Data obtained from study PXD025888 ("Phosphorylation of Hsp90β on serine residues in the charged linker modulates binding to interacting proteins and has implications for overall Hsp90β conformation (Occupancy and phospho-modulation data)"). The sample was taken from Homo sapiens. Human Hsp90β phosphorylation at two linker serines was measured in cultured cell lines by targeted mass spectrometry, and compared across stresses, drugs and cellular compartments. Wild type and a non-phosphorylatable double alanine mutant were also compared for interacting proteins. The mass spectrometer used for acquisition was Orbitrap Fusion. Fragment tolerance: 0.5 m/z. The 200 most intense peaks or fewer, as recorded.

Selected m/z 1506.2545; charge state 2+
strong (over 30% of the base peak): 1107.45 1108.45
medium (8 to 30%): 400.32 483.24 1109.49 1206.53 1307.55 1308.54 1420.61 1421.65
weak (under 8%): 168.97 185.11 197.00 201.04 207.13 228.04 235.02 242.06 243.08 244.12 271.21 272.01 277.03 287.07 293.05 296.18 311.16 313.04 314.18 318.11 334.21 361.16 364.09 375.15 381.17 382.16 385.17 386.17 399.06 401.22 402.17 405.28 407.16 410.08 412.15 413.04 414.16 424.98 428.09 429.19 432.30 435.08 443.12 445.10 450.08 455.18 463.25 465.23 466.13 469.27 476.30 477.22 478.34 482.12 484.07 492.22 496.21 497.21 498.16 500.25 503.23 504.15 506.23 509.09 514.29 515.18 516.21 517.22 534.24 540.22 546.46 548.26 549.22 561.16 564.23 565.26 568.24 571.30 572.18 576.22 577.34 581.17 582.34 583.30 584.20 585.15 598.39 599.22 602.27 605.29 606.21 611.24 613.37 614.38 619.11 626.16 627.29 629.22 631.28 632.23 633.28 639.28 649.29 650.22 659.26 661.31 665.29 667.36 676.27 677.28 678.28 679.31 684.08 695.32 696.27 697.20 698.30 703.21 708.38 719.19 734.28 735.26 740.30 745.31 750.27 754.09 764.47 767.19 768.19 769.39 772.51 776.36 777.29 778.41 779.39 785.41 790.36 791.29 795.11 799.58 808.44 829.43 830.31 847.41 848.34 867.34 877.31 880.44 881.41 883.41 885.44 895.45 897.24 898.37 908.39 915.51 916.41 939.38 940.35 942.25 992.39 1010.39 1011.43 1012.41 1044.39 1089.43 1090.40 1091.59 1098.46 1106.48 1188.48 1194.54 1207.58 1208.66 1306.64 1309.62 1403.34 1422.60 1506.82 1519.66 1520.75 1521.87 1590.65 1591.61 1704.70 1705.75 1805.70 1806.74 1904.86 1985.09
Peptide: EIAEAYLGYPVTNAVITVPAYFNDSQR(+10.01) (99%)
PTMs: a heavy SILAC label on R27; Share of listed intensity explained: 34%; Bonds covered: 15 of 26; Neutral mass: 3010.494 Da; Residues the ladder does not order: E1-A3, Y9-N13, I16-A20, S25-Q26
Annotation:
- 185.11: y1
- 314.18: b3
- 400.32: y3
- 401.22: y3 M+1
- 443.12: b4
- 496.21: b5-18
- 514.29: b5
- 515.18: y4
- 629.22: y5
- 649.29: a6
- 659.26: b6-18
- 677.28: b6
- 678.28: b6 M+1
- 776.36: y6
- 790.36: b7
- 791.29: b7 M+1
- 847.41: b8
- 939.38: y7
- 940.35: y7 M+1
- 1107.45: y9 or b10
- 1206.53: y10 or b11
- 1307.55: y11 or b12
- 1420.61: y12
- 1421.65: b13
- 1422.60: b13 M+1
- 1519.66: y13
- 1520.75: y13 M+1